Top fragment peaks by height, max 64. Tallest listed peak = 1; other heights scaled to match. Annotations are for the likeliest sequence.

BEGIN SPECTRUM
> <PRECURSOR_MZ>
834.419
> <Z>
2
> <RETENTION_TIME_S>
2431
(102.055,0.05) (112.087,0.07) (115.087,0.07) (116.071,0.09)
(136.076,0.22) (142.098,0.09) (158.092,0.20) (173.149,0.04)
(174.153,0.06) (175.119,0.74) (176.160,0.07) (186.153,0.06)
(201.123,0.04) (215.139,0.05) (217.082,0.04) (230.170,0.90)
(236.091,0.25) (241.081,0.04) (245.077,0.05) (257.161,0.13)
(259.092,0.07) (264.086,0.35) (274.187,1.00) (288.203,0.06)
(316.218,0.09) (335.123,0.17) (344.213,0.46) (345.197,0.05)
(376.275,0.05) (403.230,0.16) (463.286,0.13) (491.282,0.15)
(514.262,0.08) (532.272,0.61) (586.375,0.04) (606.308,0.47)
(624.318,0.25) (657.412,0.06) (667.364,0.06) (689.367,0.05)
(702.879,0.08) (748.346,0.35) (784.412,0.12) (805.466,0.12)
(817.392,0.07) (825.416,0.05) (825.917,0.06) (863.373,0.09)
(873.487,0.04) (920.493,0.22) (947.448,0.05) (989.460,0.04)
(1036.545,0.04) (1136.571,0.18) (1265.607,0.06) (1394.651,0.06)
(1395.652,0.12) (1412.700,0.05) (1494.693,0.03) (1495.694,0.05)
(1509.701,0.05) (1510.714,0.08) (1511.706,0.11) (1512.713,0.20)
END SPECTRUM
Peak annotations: 175.119 (y1) | 274.187 (y2) | 403.230 (y3) | 532.272 (y4) | 748.346 (y6) | 863.373 (y7) | 805.466 (b4) | 920.493 (b5) | 1136.571 (b7) | 1265.607 (b8) | 1394.651 (b9) | 158.092 (y1-NH3) | 257.161 (y2-NH3) | 514.262 (y4-H2O) | 825.416 (precursor-H2O++) | 217.082 (int DT) | 241.081 (int EE-H2O) | 245.077 (int DE) | 259.092 (int EE) | 102.055 (imm. E) | 112.087 (imm. R-NH3) | 136.076 (imm. Y) | 230.170 (tag ion) | 825.917 (precursor-H2O++ iso1)
Possible identities: {"[TMT6plex]-YALK[Succinyl]DTDEEVR": "85%", "another sequence or form": "15%"}
Modifications: a TMT 6/10/11-plex tag on the N-terminus and succinylation on K4 | Bond coverage: 6 of 10 | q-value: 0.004 | Measured neutral mass: 1666.823 Da | Order not shown by the fragments: Y1-K4, T6-D7

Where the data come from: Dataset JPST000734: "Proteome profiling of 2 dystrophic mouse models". The specimen is from Mus musculus. Conditions of this sample: strain: C57BL/6 background; material: tibialis anterior muscle; health: mixed: healthy and Duchenne muscular dystrophy models; time: 16 weeks of age; multiplexed genotypes: wild type, mdx, mdx52 (3 mice each); fraction: IEF fraction 07. Digestion of the proteins employed trypsin. These are HCD spectra acquired on Q Exactive.